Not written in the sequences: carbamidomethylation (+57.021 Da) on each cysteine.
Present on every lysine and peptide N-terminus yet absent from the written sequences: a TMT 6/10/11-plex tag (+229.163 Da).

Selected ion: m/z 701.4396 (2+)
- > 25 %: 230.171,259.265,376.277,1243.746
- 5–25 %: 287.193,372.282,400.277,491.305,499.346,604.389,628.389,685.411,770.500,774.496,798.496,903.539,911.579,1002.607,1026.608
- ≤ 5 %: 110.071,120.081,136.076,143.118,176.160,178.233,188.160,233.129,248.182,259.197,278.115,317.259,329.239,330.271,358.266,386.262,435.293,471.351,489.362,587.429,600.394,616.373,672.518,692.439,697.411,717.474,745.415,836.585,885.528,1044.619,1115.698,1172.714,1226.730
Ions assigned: 230.171 = tag ion | 376.277 = y1 | 1026.608 = b8 | 400.277 = b2 | 685.411 = b5 | 287.193 = b1 | 628.389 = b4 | 774.496 = y5 | 372.282 = a2 | 499.346 = b3 | 798.496 = b6 | 770.500 = a6 | 1002.607 = y7 | 903.539 = y6 | 604.389 = y3 | 911.579 = b7 | 491.305 = y2 | 471.351 = a3 | 717.474 = y4 | 600.394 = a4 | 259.197 = a1 | 692.439 = p-H2O 2+ | 885.528 = y6-H2O | 1115.698 = y8 | 358.266 = y1-H2O
Suggested sequence: GIVEGLLDK - firm, 99%
Elemental formula: C58[13C]8H114N12[15N]2O18
Precursor mass error: +0.1 ppm
Protein match: Phenylalanine--tRNA ligase beta subunit (pheT, P17922)
Residues: 627-635

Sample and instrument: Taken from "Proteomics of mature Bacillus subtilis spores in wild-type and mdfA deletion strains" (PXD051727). Species sampled: Bacillus subtilis PY79. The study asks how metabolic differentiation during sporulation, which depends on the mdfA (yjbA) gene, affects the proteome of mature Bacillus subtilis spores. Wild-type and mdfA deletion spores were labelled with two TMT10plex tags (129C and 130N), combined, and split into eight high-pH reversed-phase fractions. Proteolysis was carried out with trypsin. The spectra were recorded on Orbitrap Fusion.